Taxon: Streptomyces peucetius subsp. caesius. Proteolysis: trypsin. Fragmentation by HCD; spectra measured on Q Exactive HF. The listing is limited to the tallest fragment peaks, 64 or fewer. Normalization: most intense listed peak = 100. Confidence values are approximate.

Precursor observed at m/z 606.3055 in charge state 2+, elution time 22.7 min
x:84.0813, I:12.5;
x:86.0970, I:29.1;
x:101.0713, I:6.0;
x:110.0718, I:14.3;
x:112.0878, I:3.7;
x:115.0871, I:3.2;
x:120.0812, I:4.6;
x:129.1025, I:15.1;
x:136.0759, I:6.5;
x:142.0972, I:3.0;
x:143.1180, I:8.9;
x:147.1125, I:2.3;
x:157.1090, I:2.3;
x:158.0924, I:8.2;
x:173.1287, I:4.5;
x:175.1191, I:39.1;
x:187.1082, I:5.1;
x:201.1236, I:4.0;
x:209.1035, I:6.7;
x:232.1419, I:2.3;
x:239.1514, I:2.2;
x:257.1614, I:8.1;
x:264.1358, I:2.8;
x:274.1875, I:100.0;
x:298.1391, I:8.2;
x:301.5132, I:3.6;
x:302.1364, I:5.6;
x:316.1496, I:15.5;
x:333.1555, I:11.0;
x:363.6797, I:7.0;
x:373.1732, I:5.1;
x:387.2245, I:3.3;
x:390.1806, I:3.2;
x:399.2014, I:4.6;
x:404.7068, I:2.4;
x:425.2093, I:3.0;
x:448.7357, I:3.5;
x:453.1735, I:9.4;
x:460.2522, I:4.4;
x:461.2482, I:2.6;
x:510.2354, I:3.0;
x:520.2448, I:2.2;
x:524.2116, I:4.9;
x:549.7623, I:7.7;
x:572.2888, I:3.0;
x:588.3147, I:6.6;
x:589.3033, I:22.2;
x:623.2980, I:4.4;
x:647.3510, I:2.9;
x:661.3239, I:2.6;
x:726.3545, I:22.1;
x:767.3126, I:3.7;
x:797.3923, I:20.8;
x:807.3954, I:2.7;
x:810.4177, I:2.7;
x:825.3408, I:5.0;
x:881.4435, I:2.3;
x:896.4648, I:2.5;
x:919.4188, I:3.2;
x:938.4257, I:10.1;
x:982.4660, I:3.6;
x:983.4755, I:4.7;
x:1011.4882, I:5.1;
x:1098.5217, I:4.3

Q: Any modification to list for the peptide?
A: No, there is none to report.

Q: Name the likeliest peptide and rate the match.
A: ISDVAHEADVR [0.99]

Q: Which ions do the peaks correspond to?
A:
mz,ion
175.1191,y(1) +R
274.1875,y(2) +V
460.2522,y(4) +AD
589.3033,y(5) +E
726.3545,y(6) +H
363.6797,y(6)^2
797.3923,y(7) +A
399.2014,y(7)^2
896.4648,y(8) +V
448.7357,y(8)^2
1011.4882,y(9) +D
1098.5217,y(10) +S
549.7623,y(10)^2
201.1236,b(2) +IS
316.1496,b(3) +D
938.4257,b(9)
157.1090,y(1)-H2O
158.0924,y(1)-NH3
257.1614,y(2)-NH3
298.1391,b(3)-H2O
173.1287,a(2)
209.1035,int. AH
302.1364,int. SDV
373.1732,int. SDVA
453.1735,int. HEAD
86.0970,imm. L/I
110.0718,imm. H
112.0878,imm. R-NH3